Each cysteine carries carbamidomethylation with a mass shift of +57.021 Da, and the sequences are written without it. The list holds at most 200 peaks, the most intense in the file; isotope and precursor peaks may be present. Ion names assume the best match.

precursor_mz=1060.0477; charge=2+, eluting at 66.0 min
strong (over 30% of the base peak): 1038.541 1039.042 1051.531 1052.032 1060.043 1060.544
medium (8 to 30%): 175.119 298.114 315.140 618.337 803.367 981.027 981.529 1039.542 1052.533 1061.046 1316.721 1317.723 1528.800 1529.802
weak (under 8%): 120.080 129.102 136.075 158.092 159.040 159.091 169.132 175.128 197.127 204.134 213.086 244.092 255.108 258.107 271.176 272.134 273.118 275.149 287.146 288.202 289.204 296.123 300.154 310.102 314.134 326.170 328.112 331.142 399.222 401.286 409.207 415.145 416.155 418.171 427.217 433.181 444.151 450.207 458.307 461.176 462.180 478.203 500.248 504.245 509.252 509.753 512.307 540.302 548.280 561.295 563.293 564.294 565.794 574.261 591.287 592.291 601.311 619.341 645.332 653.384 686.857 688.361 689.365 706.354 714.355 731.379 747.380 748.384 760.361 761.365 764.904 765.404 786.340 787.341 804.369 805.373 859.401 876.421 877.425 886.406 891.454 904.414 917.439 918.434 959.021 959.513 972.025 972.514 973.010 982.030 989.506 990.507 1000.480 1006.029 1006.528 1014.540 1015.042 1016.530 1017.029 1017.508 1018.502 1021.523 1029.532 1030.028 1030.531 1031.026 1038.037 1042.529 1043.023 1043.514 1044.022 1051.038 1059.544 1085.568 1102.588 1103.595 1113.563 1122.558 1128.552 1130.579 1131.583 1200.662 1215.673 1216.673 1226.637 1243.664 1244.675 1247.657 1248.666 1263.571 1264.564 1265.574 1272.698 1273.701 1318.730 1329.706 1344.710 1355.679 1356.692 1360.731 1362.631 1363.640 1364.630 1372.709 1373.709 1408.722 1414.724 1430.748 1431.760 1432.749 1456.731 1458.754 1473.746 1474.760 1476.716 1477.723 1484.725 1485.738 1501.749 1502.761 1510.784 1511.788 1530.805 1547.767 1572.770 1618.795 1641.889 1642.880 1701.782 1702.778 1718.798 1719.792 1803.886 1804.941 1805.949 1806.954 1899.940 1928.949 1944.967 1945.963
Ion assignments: 175.12 = y1 +R | 288.20 = y2 +L | 401.29 = y3 +L | 458.31 = y4 +G | 618.34 = y5 +C | 747.38 = y6 +E | 876.42 = y7 +E | 989.51 = y8 +L | 1102.59 = y9 +L | 1215.67 = y10 +L | 1316.72 = y11 +T | 1431.76 = y12 +D | 1528.80 = y13 +P | 764.90 = y13 2+ | 1641.89 = y14 +L | 1804.94 = y15 +Y | 981.03 = y16 2+ +R | 159.04 = b1 +(carb)-D | 315.14 = b2 +R | 478.20 = b3 +Y | 591.29 = b4 +L | 803.37 = b6 +PD | 904.41 = b7 +T | 509.25 = b8 2+ +L | 1130.58 = b9 +L | 565.79 = b9 2+ | 1243.66 = b10 +L | 1372.71 = b11 +E | 686.86 = b11 2+ | 1501.75 = b12 +E | 1718.80 = b14 +CG | 1944.97 = b16 +LL | 158.09 = y1-NH3 | 271.18 = y2-NH3 | 601.31 = y5-NH3 | 859.40 = y7-NH3 | 1085.57 = y9-NH3 | 1414.72 = y12-NH3 | 1510.78 = y13-H2O | 972.03 = y16-H2O 2+ | 972.51 = y16-NH3 2+ | 298.11 = b2-NH3 | 461.18 = b3-NH3 | 574.26 = b4-NH3 | 786.34 = b6-NH3 | 886.41 = b7-H2O | 1000.48 = b8-NH3 | 500.25 = b8-H2O 2+ | 1113.56 = b9-NH3 | 1226.64 = b10-NH3 | 1355.68 = b11-NH3 | 1484.73 = b12-NH3 | 1701.78 = b14-NH3 | 287.15 = a2 | 450.21 = a3 | 563.29 = a4 | 1344.71 = a11 | 1473.75 = a12 | 1051.04 = precursor-H2O 2+ | 1051.53 = precursor-NH3 2+ | 1060.04 = precursor 2+ | 213.09 = internal PD | 296.12 = internal PDT-H2O | 314.13 = internal PDT | 326.17 = internal LPD | 331.14 = internal CGL | 427.22 = internal LPDT | 540.30 = internal PDTLL | 653.38 = internal PDTLLL | 136.08 = Imm-Y | 289.20 = y2 iso1 | 462.18 = b3-NH3 iso1 | 509.75 = b8 2+ iso1 | 564.29 = a4 iso1 | 592.29 = b4 iso1 | 619.34 = y5 iso1 | 748.38 = y6 iso1 | 765.40 = y13 2+ iso1 | 787.34 = b6-NH3 iso1 | 804.37 = b6 iso1 | 805.37 = b6 iso2 | 877.43 = y7 iso1 | 973.01 = y16-NH3 2+ iso1 | 981.53 = y16 2+ iso1 | 982.03 = y16 2+ iso2 | 990.51 = y8 iso1 | 1052.03 = precursor-NH3 2+ iso1 | 1052.53 = precursor-NH3 2+ iso2 | 1060.54 = precursor 2+ iso1 | 1061.05 = precursor 2+ iso2 | 1103.60 = y9 iso1 | 1131.58 = b9 iso1 | 1216.67 = y10 iso1 | 1244.68 = b10 iso1 | 1317.72 = y11 iso1 | 1318.73 = y11 iso2 | 1356.69 = b11-NH3 iso1 | 1373.71 = b11 iso1 | 1474.76 = a12 iso1 | 1485.74 = b12-NH3 iso1 | 1502.76 = b12 iso1 | 1511.79 = y13-H2O iso1 | 1529.80 = y13 iso1 | 1530.81 = y13 iso2 | 1642.88 = y14 iso1 | 1702.78 = b14-NH3 iso1 | 1719.79 = b14 iso1 | 1805.95 = y15 iso1 | 1806.95 = y15 iso2 | 1945.96 = b16 iso1
Ranking:
1. (carb)-DRYLPDTLLLEECGLLR, probability 99%
Precursor mass error: +1.4 ppm
Cleavages seen: 16 of 16
Organism: Homo sapiens
Order not shown by the fragments: none

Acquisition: organism=Homo sapiens. Peptides were generated by digestion with trypsin. Peptide fragmentation: HCD.